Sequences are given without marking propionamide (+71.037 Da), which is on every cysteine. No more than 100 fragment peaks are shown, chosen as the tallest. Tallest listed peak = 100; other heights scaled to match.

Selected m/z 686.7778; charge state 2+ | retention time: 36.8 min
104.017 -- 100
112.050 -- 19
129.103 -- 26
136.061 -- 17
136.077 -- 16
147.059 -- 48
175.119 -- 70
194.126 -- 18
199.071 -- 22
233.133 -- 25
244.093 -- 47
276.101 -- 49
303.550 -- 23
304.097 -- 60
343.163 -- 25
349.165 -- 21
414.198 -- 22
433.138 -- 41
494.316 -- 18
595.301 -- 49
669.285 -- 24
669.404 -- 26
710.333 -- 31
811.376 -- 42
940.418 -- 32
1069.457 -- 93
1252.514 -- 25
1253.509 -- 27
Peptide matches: {"CEEETDFVCR": "99%"}
Mass error: -1.8 ppm
Matched intensity: 53%
Cleavages seen: 7 of 9
From protein: Plasminogen (PLG, P06868)
Taxon: Bos taurus
Neutral mass: 1371.541 Da
Residues the ladder does not order: C1-E2, F7-V8
What each peak is: 147.059: a1 | 175.119: y1 | 276.101: a2 | 304.097: b2 | 349.165: y2 | 433.138: b3 | 595.301: y4 | 710.333: y5 | 811.376: y6 | 940.418: y7 | 1069.457: y8

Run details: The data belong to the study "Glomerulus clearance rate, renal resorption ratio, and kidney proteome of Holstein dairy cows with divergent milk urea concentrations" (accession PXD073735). The sample was sourced from Bos taurus. Sample conditions: strain: German Holstein; material: kidney cortex and medulla; medium: total mixed ration, 15% crude protein. Protease used: trypsin. Mass spectrometer used: Q Exactive HF.